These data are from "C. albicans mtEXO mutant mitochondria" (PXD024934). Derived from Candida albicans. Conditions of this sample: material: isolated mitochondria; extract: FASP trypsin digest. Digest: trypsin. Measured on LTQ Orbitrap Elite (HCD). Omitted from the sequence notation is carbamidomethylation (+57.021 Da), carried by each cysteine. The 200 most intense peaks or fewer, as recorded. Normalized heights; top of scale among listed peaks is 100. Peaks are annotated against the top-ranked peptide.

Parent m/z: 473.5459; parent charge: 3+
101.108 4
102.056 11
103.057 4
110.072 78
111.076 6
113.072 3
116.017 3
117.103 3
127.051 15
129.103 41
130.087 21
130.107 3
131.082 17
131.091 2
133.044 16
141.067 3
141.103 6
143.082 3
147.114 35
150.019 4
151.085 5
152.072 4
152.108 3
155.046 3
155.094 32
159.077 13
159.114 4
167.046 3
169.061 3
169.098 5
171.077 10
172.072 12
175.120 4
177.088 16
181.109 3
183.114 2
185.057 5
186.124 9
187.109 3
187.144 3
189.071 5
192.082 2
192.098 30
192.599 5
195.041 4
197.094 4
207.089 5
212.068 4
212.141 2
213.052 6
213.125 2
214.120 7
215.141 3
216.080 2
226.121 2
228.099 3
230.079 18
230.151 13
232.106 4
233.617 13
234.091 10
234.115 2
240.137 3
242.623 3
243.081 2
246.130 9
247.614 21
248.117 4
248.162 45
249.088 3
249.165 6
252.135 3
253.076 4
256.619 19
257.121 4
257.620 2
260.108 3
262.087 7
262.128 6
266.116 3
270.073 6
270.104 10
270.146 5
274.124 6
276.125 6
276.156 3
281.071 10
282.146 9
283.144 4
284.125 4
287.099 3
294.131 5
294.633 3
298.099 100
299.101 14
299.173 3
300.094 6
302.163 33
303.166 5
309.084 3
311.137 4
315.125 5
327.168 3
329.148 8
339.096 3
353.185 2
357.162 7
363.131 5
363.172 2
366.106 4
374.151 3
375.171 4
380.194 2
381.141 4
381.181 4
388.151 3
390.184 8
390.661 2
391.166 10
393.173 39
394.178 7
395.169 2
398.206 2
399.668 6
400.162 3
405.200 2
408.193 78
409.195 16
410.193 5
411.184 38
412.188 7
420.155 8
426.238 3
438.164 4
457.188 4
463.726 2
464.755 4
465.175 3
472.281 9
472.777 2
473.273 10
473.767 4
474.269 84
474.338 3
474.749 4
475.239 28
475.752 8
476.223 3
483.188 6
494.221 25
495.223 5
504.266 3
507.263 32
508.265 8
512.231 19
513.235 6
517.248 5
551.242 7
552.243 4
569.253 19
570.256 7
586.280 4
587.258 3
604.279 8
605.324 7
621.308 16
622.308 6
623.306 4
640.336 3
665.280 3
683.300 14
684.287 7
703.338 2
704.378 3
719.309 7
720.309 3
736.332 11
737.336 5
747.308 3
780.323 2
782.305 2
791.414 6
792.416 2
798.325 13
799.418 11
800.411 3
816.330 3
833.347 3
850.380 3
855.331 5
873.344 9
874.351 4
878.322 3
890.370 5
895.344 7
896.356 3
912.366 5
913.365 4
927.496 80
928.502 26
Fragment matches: 147.114 (y1), 248.162 (y2), 408.193 (y3), 507.263 (y4), 621.308 (y5), 736.332 (y6), 850.380 (y7), 298.099 (b2), 411.184 (b3), 512.231 (b4), 256.619 (b4++), 569.253 (b5), 683.300 (b6), 798.325 (b7), 399.668 (b7++), 912.366 (b8), 129.103 (y1-H2O), 130.087 (y1-NH3), 230.151 (y2-H2O), 390.184 (y3-H2O), 391.166 (y3-NH3), 604.279 (y5-NH3), 719.309 (y6-NH3), 833.347 (y7-NH3), 890.370 (y8-NH3), 393.173 (b3-H2O), 494.221 (b4-H2O), 247.614 (b4-H2O++), 551.242 (b5-H2O), 276.125 (b5-H2O++), 665.280 (b6-H2O), 390.661 (b7-H2O++), 895.344 (b8-NH3), 270.104 (a2), 131.082 (TG-CO internal), 141.067 (TG-H2O internal), 159.077 (TG internal), 172.072 (GN internal), 186.124 (NV-CO internal), 187.144 (LT-CO internal), 214.120 (NV internal), 215.141 (LT internal), 230.079 (ND internal), 234.091 (CT-CO internal), 246.130 (CL-CO internal), 260.108 (VC internal), 262.087 (CT internal), 274.124 (CL internal), 287.099 (GND internal), 329.148 (DNV internal), 357.162 (CLT-H2O internal), 374.151 (NVC internal), 375.171 (CLT internal), 388.151 (TGND internal), 101.108 (imm(K)), 110.072 (imm(H)), 133.044 (imm(C(cam))), 111.076 (imm(H) iso1), 130.107 (y1-H2O iso1), 131.091 (y1-NH3 iso1), 248.117 (b4-H2O++ iso1), 249.165 (y2 iso1), 257.121 (b4++ iso1), 257.620 (b4++ iso2), 299.101 (b2 iso1), 394.178 (b3-H2O iso1), 409.195 (y3 iso1), 412.188 (b3 iso1), 495.223 (b4-H2O iso1), 508.265 (y4 iso1), 513.235 (b4 iso1), 552.243 (b5-H2O iso1), 570.256 (b5 iso1), 622.308 (y5 iso1), 623.306 (y5 iso2), 720.309 (y6-NH3 iso1), 737.336 (y6 iso1), 896.356 (b8-NH3 iso1), 913.365 (b8 iso1)
First choice: HCLTGNDNVCTK, probability 0.99
Molecular formula: C55H91N19O21S2
Precursor mass error: +5.7 ppm
Matched intensity: 57%
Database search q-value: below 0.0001
Protein match: Adh5p (ADH5, A0A1D8PS45)
Species: Candida albicans
Order not fixed by the main ion series: H1-C2